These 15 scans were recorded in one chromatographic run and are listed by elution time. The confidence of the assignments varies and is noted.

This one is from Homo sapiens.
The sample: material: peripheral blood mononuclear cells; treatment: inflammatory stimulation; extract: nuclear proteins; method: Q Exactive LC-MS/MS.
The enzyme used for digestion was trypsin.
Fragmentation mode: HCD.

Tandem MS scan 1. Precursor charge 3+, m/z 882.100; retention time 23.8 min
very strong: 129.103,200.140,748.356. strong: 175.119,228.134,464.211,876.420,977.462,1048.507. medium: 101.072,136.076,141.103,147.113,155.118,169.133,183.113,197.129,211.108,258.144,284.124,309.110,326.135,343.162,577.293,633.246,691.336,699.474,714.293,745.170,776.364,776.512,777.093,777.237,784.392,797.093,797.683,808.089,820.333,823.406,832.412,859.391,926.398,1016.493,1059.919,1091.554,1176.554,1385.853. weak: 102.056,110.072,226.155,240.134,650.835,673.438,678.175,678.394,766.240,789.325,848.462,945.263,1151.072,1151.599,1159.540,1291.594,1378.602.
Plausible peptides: {"NIDPVKNKEIN(+0.98)SDQATQGNISSDR": "40%", "NIDPVKN(+0.98)KEINSDQATQGNISSDR": "35%", "NIDPVKNKEINSDQATQGNISSDR picked at isotope +1": "20%"}
Identified fragments (top candidate): 175.12 = y1, 464.21 = y4, 577.29 = y5, 691.34 = y6, 748.36 = y7, 876.42 = y8, 977.46 = y9, 1048.51 = y10, 1176.55 = y11, 1291.59 = y12, 1378.60 = y13, 228.13 = b2, 343.16 = b3, 859.39 = y8-NH3, 1159.54 = y11-NH3, 211.11 = b2-NH3, 326.14 = b3-NH3, 200.14 = a2, 169.13 = internal PV-CO, 197.13 = internal PV, 240.13 = internal KE-H2O, 258.14 = internal KE, 101.07 = immonium Q, 102.06 = immonium E

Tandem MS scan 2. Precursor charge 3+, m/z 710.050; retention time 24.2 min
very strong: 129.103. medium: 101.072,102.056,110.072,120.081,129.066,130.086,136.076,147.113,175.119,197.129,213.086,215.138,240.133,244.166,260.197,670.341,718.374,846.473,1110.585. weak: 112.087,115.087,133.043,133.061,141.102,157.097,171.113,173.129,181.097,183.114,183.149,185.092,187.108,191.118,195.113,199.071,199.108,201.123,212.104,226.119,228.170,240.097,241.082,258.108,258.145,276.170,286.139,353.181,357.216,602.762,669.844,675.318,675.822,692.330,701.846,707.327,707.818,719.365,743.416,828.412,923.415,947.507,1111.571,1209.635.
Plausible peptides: {"VKETADFKVYTKGAGSGELK": "90%"}
Chemical formula: C95H154N24O31 | Calculated monoisotopic mass: 2127.1212 Da | Intensity explained: 48%
Identified fragments: 147.11 = y1, 260.20 = y2, 718.37 = y8, 846.47 = y9, 947.51 = y10, 1110.59 = y11, 1209.64 = y12, 228.17 = b2, 357.22 = b3, 129.10 = y1-H2O, 130.09 = y1-NH3, 258.15 = y5-H2O²⁺, 102.06 = immonium E, 120.08 = immonium F, 136.08 = immonium Y

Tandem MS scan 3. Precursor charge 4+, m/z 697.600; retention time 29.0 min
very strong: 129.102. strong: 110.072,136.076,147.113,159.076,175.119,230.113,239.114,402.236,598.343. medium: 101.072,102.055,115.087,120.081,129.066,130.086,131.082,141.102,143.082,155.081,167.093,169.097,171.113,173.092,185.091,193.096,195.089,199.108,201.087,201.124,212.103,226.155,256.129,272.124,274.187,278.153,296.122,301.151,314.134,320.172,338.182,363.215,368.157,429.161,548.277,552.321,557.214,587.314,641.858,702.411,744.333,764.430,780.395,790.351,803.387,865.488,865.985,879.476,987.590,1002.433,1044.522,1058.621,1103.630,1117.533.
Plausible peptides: {"SAAAEAPTDDQ(+0.98)PTDLSLPKNPHKPTGK": "80%", "SAAAEAPTDDQPTDLSLPKNPHKPTGK picked at isotope +1": "10%"}
The 1 Da shift has two readings: isotope or deamidation.
Identified fragments (top candidate): 147.11 = y1, 402.24 = y4, 1103.63 = y10, 552.32 = y10²⁺, 865.49 = y16²⁺, 159.08 = b2, 230.11 = b3, 301.15 = b4, 129.10 = y1-H2O, 130.09 = y1-NH3, 212.10 = b3-H2O, 131.08 = a2, 256.13 = internal PTG, 272.12 = internal AAE, 296.12 = internal PTD-H2O, 314.13 = internal PTD, 363.22 = internal PHK, 429.16 = internal PTDD, 102.06 = immonium E, 110.07 = immonium H, 865.99 = y16²⁺ M+1

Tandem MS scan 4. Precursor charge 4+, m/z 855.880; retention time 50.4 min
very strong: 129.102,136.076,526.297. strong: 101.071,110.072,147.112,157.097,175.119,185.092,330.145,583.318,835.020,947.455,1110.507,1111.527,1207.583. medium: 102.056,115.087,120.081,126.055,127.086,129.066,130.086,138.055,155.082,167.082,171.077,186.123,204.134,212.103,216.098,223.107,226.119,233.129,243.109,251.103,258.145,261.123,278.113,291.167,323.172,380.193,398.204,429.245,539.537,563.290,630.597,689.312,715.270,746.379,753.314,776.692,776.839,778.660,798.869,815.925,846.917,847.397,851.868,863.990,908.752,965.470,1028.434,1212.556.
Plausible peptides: {"PSYGSGYQSHQGQQQSYNQSPYSNYGPPQGK picked at isotope +1": "90%"}
Chemical formula: C148H207N43O52 | Calculated monoisotopic mass: 3418.4875 Da | Intensity explained: 71%
Identified fragments: 147.11 = y1, 204.13 = y2, 429.25 = y4, 526.30 = y5, 583.32 = y6, 746.38 = y7, 947.46 = y9, 1110.51 = y10, 1207.58 = y11, 185.09 = b2, 753.31 = b14²⁺, 129.10 = y1-H2O, 130.09 = y1-NH3, 186.12 = y2-H2O, 167.08 = b2-H2O, 330.15 = b3-H2O, 851.87 = b16-H2O²⁺, 157.10 = a2, 127.09 = internal GP-CO, 155.08 = internal GP, 216.10 = internal QS, 223.11 = internal SY-CO, 226.12 = internal PQ, 233.13 = internal PY-CO, 243.11 = internal NQ, 251.10 = internal SY, 261.12 = internal PY, 278.11 = internal YN, 323.17 = internal PPQ, 380.19 = internal GPPQ, 101.07 = immonium Q, 110.07 = immonium H, 136.08 = immonium Y

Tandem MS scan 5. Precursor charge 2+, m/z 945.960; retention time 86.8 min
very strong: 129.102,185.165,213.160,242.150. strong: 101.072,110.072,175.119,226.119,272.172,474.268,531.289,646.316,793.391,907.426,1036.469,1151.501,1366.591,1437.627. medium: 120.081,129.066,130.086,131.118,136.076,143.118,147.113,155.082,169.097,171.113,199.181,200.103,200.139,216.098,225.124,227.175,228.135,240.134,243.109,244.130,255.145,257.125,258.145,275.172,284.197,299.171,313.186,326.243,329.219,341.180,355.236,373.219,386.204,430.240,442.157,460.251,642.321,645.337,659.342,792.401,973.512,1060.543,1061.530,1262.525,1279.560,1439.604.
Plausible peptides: {"VLLQASQDENFGN(+0.98)TTPR": "90%", "VLLQASQDEN(+0.98)FGNTTPR": "10%"}
Localization is not certain.
Chemical formula: C80H127N23O30 | Calculated monoisotopic mass: 1889.9119 Da | Intensity explained: 59%
Identified fragments (top candidate): 175.12 = y1, 272.17 = y2, 373.22 = y3, 474.27 = y4, 646.32 = y6, 793.39 = y7, 907.43 = y8, 1036.47 = y9, 1151.50 = y10, 1279.56 = y11, 1366.59 = y12, 1437.63 = y13, 213.16 = b2, 326.24 = b3, 255.15 = y2-NH3, 1262.53 = y11-NH3, 185.17 = a2, 199.18 = internal LL-CO, 200.10 = internal QA, 216.10 = internal SQ, 227.18 = internal LL, 242.15 = internal LQ, 313.19 = internal LQA, 355.24 = internal LLQ, 101.07 = immonium Q, 120.08 = immonium F

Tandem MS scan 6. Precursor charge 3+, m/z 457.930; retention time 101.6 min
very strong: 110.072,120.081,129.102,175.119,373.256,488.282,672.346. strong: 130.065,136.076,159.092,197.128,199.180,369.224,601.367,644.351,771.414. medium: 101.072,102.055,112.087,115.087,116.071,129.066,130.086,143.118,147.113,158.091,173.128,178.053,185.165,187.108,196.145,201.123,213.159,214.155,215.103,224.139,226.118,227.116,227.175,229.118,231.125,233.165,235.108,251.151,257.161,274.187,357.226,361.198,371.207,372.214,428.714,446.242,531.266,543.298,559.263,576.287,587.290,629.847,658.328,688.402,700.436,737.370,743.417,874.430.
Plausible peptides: {"LSRWEVIDVVR": "99%"}
Chemical formula: C62H102N18O17 | Calculated monoisotopic mass: 1370.7670 Da | Intensity explained: 45%
Identified fragments: 175.12 = y1, 274.19 = y2, 373.26 = y3, 488.28 = y4, 601.37 = y5, 700.44 = y6, 629.85 = y10²⁺, 201.12 = b2, 357.23 = b3, 543.30 = b4, 672.35 = b5, 771.41 = b6, 158.09 = y1-NH3, 257.16 = y2-NH3, 173.13 = a2, 644.35 = a5, 743.42 = a6, 559.26 = internal SRWE, 102.06 = immonium E, 112.09 = immonium R-NH3, 159.09 = immonium W

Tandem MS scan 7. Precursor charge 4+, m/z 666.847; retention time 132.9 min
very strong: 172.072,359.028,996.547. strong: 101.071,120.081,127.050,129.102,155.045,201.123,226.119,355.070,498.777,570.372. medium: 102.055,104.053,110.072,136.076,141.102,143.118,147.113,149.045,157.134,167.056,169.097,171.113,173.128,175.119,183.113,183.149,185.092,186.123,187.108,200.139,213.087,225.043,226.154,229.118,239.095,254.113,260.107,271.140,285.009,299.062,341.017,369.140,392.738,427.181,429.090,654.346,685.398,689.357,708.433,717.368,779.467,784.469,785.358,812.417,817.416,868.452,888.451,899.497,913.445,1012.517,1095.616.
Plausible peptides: {"GNVDISAPKIEGEMQVPDVDIRGPK": "90%"}
Chemical formula: C114H190N32O39S | Calculated monoisotopic mass: 2663.3589 Da | Intensity explained: 44%
Identified fragments: 147.11 = y1, 570.37 = y5, 685.40 = y6, 784.47 = y7, 392.74 = y7²⁺, 899.50 = y8, 996.55 = y9, 498.78 = y9²⁺, 1095.62 = y10, 172.07 = b2, 271.14 = b3, 129.10 = y1-H2O, 226.15 = y2-H2O, 155.05 = b2-NH3, 254.11 = b3-NH3, 369.14 = b4-NH3, 427.18 = internal PDVD, 654.35 = internal PKIEGE, 101.07 = immonium Q, 102.06 = immonium E, 104.05 = immonium M

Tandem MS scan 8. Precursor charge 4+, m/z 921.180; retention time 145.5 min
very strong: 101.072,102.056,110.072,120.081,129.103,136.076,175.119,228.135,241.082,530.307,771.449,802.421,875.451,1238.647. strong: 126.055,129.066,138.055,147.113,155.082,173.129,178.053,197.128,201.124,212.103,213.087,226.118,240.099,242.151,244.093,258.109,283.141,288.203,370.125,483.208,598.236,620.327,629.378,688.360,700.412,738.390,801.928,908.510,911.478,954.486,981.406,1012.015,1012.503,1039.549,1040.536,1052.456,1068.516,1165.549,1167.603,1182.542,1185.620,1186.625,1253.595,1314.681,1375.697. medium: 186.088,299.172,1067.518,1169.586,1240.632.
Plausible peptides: {"(+43.01)-QEELDAMTQALQ(+0.98)EQDSAFGAVHAQMHAAVGQLGR": "25%", "(+43.01)-QEELDAMTQ(+0.98)ALQEQDSAFGAVHAQMHAAVGQLGR": "25%", "(+43.01)-QEELDAMTQALQEQ(+0.98)DSAFGAVHAQMHAAVGQLGR": "20%", "(+43.01)-Q(+0.98)EELDAMTQALQEQDSAFGAVHAQMHAAVGQLGR": "10%"}
Localization is not certain.
Identified fragments (top candidate): 175.12 = y1, 530.31 = y5, 629.38 = y6, 700.41 = y7, 771.45 = y8, 908.51 = y9, 1039.55 = y10, 1167.60 = y11, 1238.65 = y12, 1375.70 = y13, 688.36 = y13²⁺, 801.93 = y16²⁺, 875.45 = y17²⁺, 954.49 = y19²⁺, 1012.02 = y20²⁺, 1067.52 = y21-NH3²⁺, 228.14 = internal GAV, 242.15 = internal AAV, 299.17 = internal GQL, 101.07 = immonium Q, 102.06 = immonium E, 110.07 = immonium H, 120.08 = immonium F

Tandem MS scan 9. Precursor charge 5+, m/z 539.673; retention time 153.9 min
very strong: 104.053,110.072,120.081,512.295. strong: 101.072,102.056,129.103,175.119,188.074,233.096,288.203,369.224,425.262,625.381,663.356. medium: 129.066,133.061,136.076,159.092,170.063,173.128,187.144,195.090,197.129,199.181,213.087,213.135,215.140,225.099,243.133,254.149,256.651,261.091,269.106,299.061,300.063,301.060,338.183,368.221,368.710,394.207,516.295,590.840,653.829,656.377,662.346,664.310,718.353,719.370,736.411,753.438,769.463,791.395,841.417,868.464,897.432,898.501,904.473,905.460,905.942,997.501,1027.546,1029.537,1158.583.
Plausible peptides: {"MEEIGRISIEMHGTLEDQLSHLR": "99%"}
Chemical formula: C113H188N34O38S2 | Calculated monoisotopic mass: 2693.3265 Da | Intensity explained: 61%
Identified fragments: 175.12 = y1, 288.20 = y2, 425.26 = y3, 213.14 = y3²⁺, 512.30 = y4, 256.65 = y4²⁺, 625.38 = y5, 753.44 = y6, 868.46 = y7, 997.50 = y8, 261.09 = b2, 1029.54 = b9, 1158.58 = b10, 736.41 = y6-NH3, 368.22 = y6-H2O²⁺, 368.71 = y6-NH3²⁺, 233.10 = a2, 187.14 = internal TL-CO, 195.09 = internal HG, 197.13 = internal TL-H2O, 215.14 = internal TL, 225.10 = internal SH, 243.13 = internal EI, 269.11 = internal MH, 338.18 = internal LSH, 101.07 = immonium Q, 102.06 = immonium E, 104.05 = immonium M, 110.07 = immonium H

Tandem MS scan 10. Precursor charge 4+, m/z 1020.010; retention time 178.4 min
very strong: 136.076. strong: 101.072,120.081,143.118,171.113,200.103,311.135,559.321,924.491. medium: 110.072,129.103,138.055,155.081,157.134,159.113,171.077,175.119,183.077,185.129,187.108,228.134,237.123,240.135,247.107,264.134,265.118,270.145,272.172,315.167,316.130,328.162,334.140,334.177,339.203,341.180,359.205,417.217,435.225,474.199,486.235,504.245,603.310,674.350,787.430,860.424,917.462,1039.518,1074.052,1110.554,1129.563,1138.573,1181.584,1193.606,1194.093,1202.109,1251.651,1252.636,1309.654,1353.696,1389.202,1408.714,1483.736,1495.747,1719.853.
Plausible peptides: {"AVYTSVQAQYSTAGFVQQSNLLSHSVQAADHLDSISPR picked at isotope +1": "90%"}
Chemical formula: C177H275N51O60 | Calculated monoisotopic mass: 4075.0035 Da | Intensity explained: 74%
Identified fragments: 175.12 = y1, 272.17 = y2, 359.21 = y3, 559.32 = y5, 674.35 = y6, 787.43 = y7, 924.49 = y8, 1039.52 = y9, 1110.55 = y10, 1181.58 = y11, 1309.65 = y12, 1408.71 = y13, 1495.75 = y14, 1719.85 = y16, 860.42 = y16²⁺, 1074.05 = y20²⁺, 1202.11 = y22²⁺, 1251.65 = y23²⁺, 1353.70 = y25²⁺, 1389.20 = y26²⁺, 171.11 = b2, 334.18 = b3, 435.23 = b4, 1483.74 = b28²⁺, 228.13 = y4-NH3²⁺, 1129.56 = y21-NH3²⁺, 1193.61 = y22-NH3²⁺, 417.22 = b4-H2O, 504.25 = b5-H2O, 603.31 = b6-H2O, 143.12 = a2, 159.11 = internal SV-CO, 187.11 = internal SV, 200.10 = internal QA, 237.12 = internal YT-CO, 247.11 = internal YT-H2O, 265.12 = internal YT, 315.17 = internal SVQ, 328.16 = internal QAQ, 101.07 = immonium Q, 110.07 = immonium H, 120.08 = immonium F, 136.08 = immonium Y

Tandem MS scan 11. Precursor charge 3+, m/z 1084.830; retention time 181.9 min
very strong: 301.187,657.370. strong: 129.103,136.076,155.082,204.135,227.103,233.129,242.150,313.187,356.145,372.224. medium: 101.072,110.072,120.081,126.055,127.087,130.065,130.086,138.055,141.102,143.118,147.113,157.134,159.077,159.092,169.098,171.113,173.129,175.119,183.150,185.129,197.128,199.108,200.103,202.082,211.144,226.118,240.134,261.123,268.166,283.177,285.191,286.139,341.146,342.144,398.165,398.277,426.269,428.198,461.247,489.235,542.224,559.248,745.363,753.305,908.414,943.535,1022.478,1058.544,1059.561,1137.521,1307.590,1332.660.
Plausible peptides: {"NSSAQAFLGPEN(+0.98)PEEPYLDGINYNC(+57.02)VAPGK": "80%", "NSSAQAFLGPENPEEPYLDGINYNC(+57.02)VAPGK picked at isotope +1": "5%"}
Identified fragments (top candidate): 147.11 = y1, 204.14 = y2, 301.19 = y3, 372.22 = y4, 745.36 = y7, 1022.48 = y9, 1307.59 = y12, 202.08 = b2, 559.25 = b6, 129.10 = y1-H2O, 130.09 = y1-NH3, 283.18 = y3-H2O, 342.14 = b4-H2O, 542.22 = b6-NH3, 261.12 = a3, 226.12 = internal APG, 268.17 = internal LGP, 286.14 = internal LDG, 356.15 = internal PEE, 428.20 = internal C(+57.02)VAP, 489.24 = internal PYLD, 101.07 = immonium Q, 120.08 = immonium F, 136.08 = immonium Y

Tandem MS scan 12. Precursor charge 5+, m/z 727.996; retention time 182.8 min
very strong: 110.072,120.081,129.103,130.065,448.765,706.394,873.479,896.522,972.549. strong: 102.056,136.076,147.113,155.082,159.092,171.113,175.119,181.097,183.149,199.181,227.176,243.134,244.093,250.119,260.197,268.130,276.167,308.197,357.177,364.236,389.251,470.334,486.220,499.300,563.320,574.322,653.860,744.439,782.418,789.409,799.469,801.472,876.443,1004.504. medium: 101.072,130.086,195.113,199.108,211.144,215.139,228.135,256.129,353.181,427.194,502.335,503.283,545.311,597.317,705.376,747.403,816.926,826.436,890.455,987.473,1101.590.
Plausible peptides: {"LIHTLDDRTQLWASEPGTPPLPTSLPSQNPILK": "90%"}
Chemical formula: C164H263N43O50 | Calculated monoisotopic mass: 3634.9359 Da | Intensity explained: 44%
Identified fragments: 147.11 = y1, 260.20 = y2, 470.33 = y4, 799.47 = y7, 896.52 = y8, 448.77 = y8²⁺, 801.47 = y15²⁺, 705.38 = y32⁵⁺, 227.18 = b2, 364.24 = b3, 597.32 = b10²⁺, 653.86 = b11²⁺, 782.42 = b13²⁺, 890.46 = b15²⁺, 129.10 = y1-H2O, 130.09 = y1-NH3, 816.93 = b14-H2O²⁺, 199.18 = a2, 256.13 = internal PGT, 308.20 = internal PPL, 353.18 = internal PGTP, 427.19 = internal PSQN, 499.30 = internal RTQL, 563.32 = internal PGTPPL, 101.07 = immonium Q, 102.06 = immonium E, 110.07 = immonium H, 159.09 = immonium W

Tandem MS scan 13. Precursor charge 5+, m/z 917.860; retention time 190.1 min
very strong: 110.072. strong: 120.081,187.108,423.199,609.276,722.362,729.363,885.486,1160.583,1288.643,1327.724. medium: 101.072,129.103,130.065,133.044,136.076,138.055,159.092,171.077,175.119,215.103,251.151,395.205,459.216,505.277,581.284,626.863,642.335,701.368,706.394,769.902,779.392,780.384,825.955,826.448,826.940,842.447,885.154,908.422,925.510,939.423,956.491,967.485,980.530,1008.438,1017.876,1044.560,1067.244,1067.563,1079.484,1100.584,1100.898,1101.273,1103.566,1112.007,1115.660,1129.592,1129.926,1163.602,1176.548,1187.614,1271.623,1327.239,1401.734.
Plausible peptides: {"DVAHWLGC(+57.02)SATSTFNFHPNVRPVPLELHIQGFNISHTQTR picked at isotope +1": "45%", "DVAHWLGC(+57.02)SATSTFNFHPN(+0.98)VRPVPLELHIQGFNISHTQTR": "25%", "DVAHWLGC(+57.02)SATSTFN(+0.98)FHPNVRPVPLELHIQGFNISHTQTR": "15%"}
Identified fragments (top candidate): 175.12 = y1, 505.28 = y4, 642.34 = y5, 729.36 = y6, 842.45 = y7, 956.49 = y8, 1103.57 = y9, 1160.58 = y10, 1288.64 = y11, 1401.73 = y12, 701.37 = y12²⁺, 769.90 = y13²⁺, 826.45 = y14²⁺, 1327.24 = y23²⁺, 885.15 = y23³⁺, 1017.88 = y26³⁺, 1100.58 = y28³⁺, 1129.59 = y29³⁺, 215.10 = b2, 423.20 = b4, 609.28 = b5, 722.36 = b6, 779.39 = b7, 939.42 = b8, 1271.62 = y11-NH3, 1008.44 = b9-H2O, 1079.48 = b10-H2O, 187.11 = a2, 395.21 = a4, 581.28 = a5, 251.15 = internal LH, 101.07 = immonium Q, 110.07 = immonium H, 120.08 = immonium F, 133.04 = immonium C(cam), 159.09 = immonium W, 885.49 = y23³⁺ M+1, 1129.93 = y29³⁺ M+1

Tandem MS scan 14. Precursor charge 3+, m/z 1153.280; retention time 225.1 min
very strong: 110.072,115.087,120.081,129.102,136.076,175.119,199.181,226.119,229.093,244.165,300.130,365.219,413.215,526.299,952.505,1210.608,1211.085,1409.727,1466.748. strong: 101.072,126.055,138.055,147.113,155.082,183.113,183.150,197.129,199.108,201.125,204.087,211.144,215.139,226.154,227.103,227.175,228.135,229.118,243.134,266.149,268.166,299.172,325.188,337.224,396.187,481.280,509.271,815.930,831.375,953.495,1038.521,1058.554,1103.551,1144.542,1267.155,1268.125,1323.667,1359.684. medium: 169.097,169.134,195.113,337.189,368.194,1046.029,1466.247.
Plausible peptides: {"LINNAITALLSQEGDVVASNAELESQFQAVRR picked at isotope +1": "90%"}
Chemical formula: C148H246N44O51 | Calculated monoisotopic mass: 3455.8009 Da | Intensity explained: 39%
Identified fragments: 175.12 = y1, 952.51 = y17²⁺, 1038.52 = y19²⁺, 1210.61 = y22²⁺, 1267.16 = y23²⁺, 1323.67 = y24²⁺, 1409.73 = y26²⁺, 1466.25 = y27²⁺, 227.18 = b2, 526.30 = b5, 1103.55 = y9-NH3, 509.27 = b5-NH3, 199.18 = a2, 299.17 = internal NAI, 300.13 = internal NNA, 413.22 = internal INNA, 101.07 = immonium Q, 120.08 = immonium F, 1466.75 = y27²⁺ M+1

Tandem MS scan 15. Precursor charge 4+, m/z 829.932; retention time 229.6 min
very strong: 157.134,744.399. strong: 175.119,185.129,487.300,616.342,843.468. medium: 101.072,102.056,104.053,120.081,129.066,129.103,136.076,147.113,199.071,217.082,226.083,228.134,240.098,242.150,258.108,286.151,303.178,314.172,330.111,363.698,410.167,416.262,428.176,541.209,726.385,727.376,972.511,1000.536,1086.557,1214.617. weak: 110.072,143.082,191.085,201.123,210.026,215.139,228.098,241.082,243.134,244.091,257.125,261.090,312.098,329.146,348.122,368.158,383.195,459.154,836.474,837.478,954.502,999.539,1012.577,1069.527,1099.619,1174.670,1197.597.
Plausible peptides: {"AIESMEQQLSELKKTLSSVQNEVQEALQR": "90%"}
Chemical formula: C139H238N40O51S | Calculated monoisotopic mass: 3315.6980 Da | Intensity explained: 79%
Identified fragments: 175.12 = y1, 303.18 = y2, 416.26 = y3, 487.30 = y4, 616.34 = y5, 744.40 = y6, 843.47 = y7, 972.51 = y8, 1086.56 = y9, 1214.62 = y10, 185.13 = b2, 314.17 = b3, 286.15 = y2-NH3, 726.39 = y6-H2O, 727.38 = y6-NH3, 363.70 = y6-H2O²⁺, 954.50 = y8-H2O, 1069.53 = y9-NH3, 1197.60 = y10-NH3, 383.20 = b4-H2O, 157.13 = a2, 199.07 = internal ES-H2O, 201.12 = internal LS, 215.14 = internal TL, 217.08 = internal ES, 226.08 = internal NE-H2O, 228.13 = internal VQ, 240.10 = internal EQ-H2O, 242.15 = internal QL, 243.13 = internal IE, 244.09 = internal NE, 257.13 = internal QQ, 258.11 = internal EQ, 261.09 = internal ME, 329.15 = internal QEA, 330.11 = internal ESM-H2O, 348.12 = internal ESM, 101.07 = immonium Q, 102.06 = immonium E, 104.05 = immonium M